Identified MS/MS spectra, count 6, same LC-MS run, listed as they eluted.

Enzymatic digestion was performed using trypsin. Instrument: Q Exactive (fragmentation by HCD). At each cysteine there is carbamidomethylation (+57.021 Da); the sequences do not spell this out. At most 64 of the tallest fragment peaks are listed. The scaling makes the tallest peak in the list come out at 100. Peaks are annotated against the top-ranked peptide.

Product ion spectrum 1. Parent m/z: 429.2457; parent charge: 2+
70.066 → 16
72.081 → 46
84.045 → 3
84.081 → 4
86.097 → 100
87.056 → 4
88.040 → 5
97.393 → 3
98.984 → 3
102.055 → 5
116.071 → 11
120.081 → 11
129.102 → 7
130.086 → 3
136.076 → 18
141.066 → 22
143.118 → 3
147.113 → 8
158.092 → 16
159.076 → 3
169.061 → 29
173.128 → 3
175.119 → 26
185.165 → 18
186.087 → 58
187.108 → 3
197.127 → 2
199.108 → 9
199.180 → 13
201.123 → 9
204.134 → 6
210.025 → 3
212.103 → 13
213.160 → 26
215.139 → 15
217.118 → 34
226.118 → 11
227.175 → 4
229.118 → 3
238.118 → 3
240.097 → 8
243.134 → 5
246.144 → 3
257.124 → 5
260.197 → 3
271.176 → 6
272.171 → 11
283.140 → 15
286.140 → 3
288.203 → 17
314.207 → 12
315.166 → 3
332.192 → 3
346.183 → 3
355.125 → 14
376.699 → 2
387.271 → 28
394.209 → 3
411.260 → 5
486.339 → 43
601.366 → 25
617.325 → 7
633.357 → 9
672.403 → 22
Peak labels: {"175.119": "y1+", "288.203": "y2+", "387.271": "y3+", "486.339": "y4+", "601.366": "y5+", "672.403": "y6+", "186.087": "b2+", "257.124": "b3+", "271.176": "y2-NH3+", "169.061": "b2-NH3+", "240.097": "b3-NH3+", "355.125": "b4-NH3+", "158.092": "a2+", "185.165": "int. VL-CO", "213.160": "int. VL", "286.140": "int. ADV", "72.081": "imm(V)", "86.097": "imm(L/I)", "87.056": "imm(N)", "88.040": "imm(D)"}
Putative peptide: ANADVVLR, probability 99%
PTMs: none
Monoisotopic mass: 856.4767 Da
Precursor error: +0.2 ppm
Matched intensity: 60%
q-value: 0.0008
Precursor neutral mass: 856.477 Da

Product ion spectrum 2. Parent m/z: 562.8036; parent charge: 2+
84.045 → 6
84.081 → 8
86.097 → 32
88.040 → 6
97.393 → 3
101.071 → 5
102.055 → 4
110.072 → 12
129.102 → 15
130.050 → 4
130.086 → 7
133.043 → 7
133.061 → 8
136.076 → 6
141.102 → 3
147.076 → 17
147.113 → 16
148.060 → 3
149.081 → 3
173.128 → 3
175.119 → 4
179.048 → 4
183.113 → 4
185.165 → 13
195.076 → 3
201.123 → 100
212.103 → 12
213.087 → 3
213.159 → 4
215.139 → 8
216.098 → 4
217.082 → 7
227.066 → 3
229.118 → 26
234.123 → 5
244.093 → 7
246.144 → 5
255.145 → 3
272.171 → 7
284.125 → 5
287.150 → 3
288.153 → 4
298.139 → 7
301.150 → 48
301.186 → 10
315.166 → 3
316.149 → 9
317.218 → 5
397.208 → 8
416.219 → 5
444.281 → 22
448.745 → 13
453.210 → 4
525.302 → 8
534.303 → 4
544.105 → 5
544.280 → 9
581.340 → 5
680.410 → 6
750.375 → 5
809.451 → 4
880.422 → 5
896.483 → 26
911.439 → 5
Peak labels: {"147.113": "y1+", "444.281": "y4+", "581.340": "y5+", "680.410": "y6+", "809.451": "y7+", "896.483": "y8+", "448.745": "y8++", "229.118": "b2+", "316.149": "b3+", "129.102": "y1-H2O+", "130.086": "y1-NH3+", "298.139": "b3-H2O+", "88.040": "a1+", "201.123": "a2+", "288.153": "a3+", "217.082": "int. SE", "453.210": "int. SEVH", "84.045": "imm(E-H2O)", "84.081": "imm(K-NH3)", "86.097": "imm(L/I)", "102.055": "imm(E)", "110.072": "imm(H)"}
Putative peptide: DISEVHPSIK, probability 99%
PTMs: none
Monoisotopic mass: 1123.5873 Da
Precursor error: +4.7 ppm
Matched intensity: 55%
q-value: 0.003
Precursor neutral mass: 1123.593 Da

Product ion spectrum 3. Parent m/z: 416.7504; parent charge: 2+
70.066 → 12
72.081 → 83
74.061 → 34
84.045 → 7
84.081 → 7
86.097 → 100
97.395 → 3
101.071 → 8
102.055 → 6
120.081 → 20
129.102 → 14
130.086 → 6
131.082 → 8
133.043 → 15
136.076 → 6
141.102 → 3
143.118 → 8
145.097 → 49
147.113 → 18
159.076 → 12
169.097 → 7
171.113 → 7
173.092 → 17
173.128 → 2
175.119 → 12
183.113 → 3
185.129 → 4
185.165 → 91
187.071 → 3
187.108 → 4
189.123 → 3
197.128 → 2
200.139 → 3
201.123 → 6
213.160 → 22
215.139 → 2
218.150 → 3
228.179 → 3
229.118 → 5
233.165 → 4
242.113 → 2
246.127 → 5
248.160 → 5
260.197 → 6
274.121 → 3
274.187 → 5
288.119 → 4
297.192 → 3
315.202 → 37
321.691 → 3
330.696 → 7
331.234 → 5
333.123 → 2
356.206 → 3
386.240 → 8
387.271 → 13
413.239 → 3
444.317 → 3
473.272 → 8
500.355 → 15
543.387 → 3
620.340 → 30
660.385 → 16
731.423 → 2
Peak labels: {"147.113": "y1+", "218.150": "y2+", "315.202": "y3+", "386.240": "y4+", "473.272": "y5+", "620.340": "y6+", "213.160": "b2+", "129.102": "y1-H2O+", "130.086": "y1-NH3+", "200.139": "y2-H2O+", "201.123": "y2-NH3+", "297.192": "y3-H2O+", "185.165": "a2+", "131.082": "int. SA-CO", "141.102": "int. AP-CO", "159.076": "int. SA", "169.097": "int. AP", "70.066": "imm(P)", "72.081": "imm(V)", "84.081": "imm(K-NH3)", "86.097": "imm(L/I)", "120.081": "imm(F)"}
Putative peptide: VIFSAPAK, probability 99%
PTMs: none
Monoisotopic mass: 831.4854 Da
Precursor error: +1.0 ppm
Matched intensity: 62%
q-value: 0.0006
Precursor neutral mass: 831.486 Da

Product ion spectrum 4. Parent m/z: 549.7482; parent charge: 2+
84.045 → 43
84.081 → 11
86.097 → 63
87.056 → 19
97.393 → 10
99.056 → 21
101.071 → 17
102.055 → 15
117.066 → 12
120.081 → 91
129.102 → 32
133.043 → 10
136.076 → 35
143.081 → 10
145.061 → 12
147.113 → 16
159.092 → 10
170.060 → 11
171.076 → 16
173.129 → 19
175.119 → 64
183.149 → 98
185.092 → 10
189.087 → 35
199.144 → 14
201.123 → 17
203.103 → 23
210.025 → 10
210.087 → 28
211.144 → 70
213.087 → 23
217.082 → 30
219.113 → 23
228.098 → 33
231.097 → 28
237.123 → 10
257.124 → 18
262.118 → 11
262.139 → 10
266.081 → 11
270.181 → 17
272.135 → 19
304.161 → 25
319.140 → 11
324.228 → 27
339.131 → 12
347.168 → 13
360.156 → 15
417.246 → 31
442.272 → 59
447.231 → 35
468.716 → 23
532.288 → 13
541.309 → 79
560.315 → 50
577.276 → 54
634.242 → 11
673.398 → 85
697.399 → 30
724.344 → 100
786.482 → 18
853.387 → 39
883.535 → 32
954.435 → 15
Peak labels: {"175.119": "y1+", "304.161": "y2+", "417.246": "y3+", "577.276": "y4+", "724.344": "y5+", "853.387": "y6+", "954.435": "y7+", "145.061": "b2+", "468.716": "y7-H2O++", "228.098": "b3-H2O+", "117.066": "a2+", "84.045": "imm(E-H2O)", "86.097": "imm(L/I)", "102.055": "imm(E)", "120.081": "imm(F)", "133.043": "imm(C(cam))"}
Putative peptide: GSTEFCIER, probability 99%
PTMs: only the fixed ones
Monoisotopic mass: 1097.4812 Da
Precursor error: +0.6 ppm
Matched intensity: 34%
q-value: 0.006
Precursor neutral mass: 1097.482 Da

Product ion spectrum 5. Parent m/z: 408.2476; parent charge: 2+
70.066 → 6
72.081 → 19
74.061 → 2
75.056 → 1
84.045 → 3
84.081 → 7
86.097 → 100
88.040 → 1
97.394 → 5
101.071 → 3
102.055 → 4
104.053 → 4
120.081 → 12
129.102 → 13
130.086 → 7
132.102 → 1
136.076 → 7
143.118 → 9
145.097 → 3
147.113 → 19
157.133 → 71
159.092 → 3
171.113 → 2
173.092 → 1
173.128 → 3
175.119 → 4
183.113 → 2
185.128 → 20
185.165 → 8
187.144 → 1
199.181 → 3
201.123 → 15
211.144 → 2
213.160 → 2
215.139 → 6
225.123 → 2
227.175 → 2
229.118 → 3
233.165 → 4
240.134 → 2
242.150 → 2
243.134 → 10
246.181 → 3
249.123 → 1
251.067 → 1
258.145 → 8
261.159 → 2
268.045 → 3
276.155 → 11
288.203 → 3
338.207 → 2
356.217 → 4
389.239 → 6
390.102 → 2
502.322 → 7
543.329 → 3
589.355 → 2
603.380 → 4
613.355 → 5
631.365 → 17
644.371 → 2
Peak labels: {"147.113": "y1+", "276.155": "y2+", "389.239": "y3+", "502.322": "y4+", "631.365": "y5+", "185.128": "b2+", "129.102": "y1-H2O+", "130.086": "y1-NH3+", "258.145": "y2-H2O+", "613.355": "y5-H2O+", "157.133": "a2+", "199.181": "int. LL-CO", "215.139": "int. LE-CO", "225.123": "int. LE-H2O", "227.175": "int. LL", "243.134": "int. LE", "338.207": "int. LEL-H2O", "356.217": "int. LEL", "84.045": "imm(E-H2O)", "84.081": "imm(K-NH3)", "86.097": "imm(L/I)", "102.055": "imm(E)"}
Putative peptide: ALELLEK, probability 90%
PTMs: none
Monoisotopic mass: 814.4800 Da
Precursor error: +0.8 ppm
Matched intensity: 68%
Precursor neutral mass: 814.481 Da

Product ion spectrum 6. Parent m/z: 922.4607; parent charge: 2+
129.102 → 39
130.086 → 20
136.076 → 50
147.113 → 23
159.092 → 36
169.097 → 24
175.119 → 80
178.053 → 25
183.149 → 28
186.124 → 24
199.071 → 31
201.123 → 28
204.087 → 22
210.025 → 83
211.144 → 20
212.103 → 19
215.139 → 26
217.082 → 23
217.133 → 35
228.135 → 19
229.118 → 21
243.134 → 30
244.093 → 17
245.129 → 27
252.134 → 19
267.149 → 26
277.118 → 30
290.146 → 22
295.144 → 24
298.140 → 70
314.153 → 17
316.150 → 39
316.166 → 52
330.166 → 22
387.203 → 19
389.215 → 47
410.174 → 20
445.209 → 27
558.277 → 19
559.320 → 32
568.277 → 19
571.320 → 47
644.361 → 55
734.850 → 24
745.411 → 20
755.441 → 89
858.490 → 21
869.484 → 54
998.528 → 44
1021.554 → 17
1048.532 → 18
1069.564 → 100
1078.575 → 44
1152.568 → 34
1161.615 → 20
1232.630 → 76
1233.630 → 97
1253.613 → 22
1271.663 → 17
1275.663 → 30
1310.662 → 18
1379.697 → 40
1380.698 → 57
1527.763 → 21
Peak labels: {"147.113": "y1+", "644.361": "y6+", "745.411": "y7+", "858.490": "y8+", "1021.554": "y9+", "1078.575": "y10+", "1310.662": "y12+", "201.123": "b2+", "129.102": "y1-H2O+", "130.086": "y1-NH3+", "186.124": "y2-H2O+", "314.153": "b3-H2O+", "136.076": "imm(Y)"}
Putative peptide: ISMMATMGYITPEITGK, probability 90%
PTMs: none
Monoisotopic mass: 1842.8930 Da
Precursor error: +7.5 ppm
Matched intensity: 17%
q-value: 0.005
Precursor neutral mass: 1842.907 Da